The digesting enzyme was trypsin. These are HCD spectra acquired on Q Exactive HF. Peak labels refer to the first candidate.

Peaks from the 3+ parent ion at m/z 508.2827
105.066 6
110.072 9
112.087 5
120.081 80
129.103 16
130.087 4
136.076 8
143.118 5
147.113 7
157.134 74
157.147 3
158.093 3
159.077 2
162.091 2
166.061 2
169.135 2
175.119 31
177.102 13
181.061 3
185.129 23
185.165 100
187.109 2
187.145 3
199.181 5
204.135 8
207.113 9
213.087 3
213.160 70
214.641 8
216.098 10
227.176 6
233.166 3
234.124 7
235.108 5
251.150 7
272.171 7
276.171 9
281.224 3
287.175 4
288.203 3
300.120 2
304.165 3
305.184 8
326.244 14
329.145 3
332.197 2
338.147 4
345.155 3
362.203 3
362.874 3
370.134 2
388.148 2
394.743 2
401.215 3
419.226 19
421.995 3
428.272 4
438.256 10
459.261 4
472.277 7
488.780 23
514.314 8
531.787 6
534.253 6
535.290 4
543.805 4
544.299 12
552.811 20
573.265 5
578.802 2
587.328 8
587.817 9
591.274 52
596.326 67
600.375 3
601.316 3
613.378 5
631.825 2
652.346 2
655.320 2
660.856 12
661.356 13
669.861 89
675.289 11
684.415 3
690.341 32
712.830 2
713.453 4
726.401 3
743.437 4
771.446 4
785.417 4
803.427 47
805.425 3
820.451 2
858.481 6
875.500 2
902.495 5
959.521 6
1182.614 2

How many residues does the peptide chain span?
14 residues long.

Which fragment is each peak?
175.119,y_1 +R
394.743,y_7 2+
875.500,y_8 +S
438.256,y_8 2+
488.780,y_9 2+ +T
552.811,y_10 2+ +Q
596.326,y_11 2+ +S
669.861,y_12 2+ +F
726.401,y_13 2+ +L
185.129,b_2 +AL
332.197,b_3 +F
419.226,b_4 +S
158.093,y_1-NH3
514.314,y_4-NH3
613.378,y_5-NH3
684.415,y_6-NH3
771.446,y_7-NH3
858.481,y_8-NH3
959.521,y_9-NH3
543.805,y_10-H2O 2+
544.299,y_10-NH3 2+
587.817,y_11-NH3 2+
660.856,y_12-H2O 2+
401.215,b_4-H2O
157.134,a_2
159.077,internal SA
187.109,internal VS
207.113,internal FS-CO
216.098,internal SQ
235.108,internal FS
112.087,imm R-NH3
120.081,imm F
661.356,y_12-H2O 2+ isotope

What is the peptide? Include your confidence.
#1 ALFSQTSSAVSLRR [99%]

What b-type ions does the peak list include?
b2, b3 and b4.

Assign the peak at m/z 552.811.
Peak at m/z 552.811, assigned y_10 2+: the last 10 residues (QTSSAVSLRR), charge 2+.

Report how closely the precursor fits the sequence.
Compared with the calculated m/z (508.2827), the error amounts to 0.0 ppm.

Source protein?
Laminin subunit alpha-5 (A0A480YRQ6), residues 1802 to 1815 (shared; other genes: 17).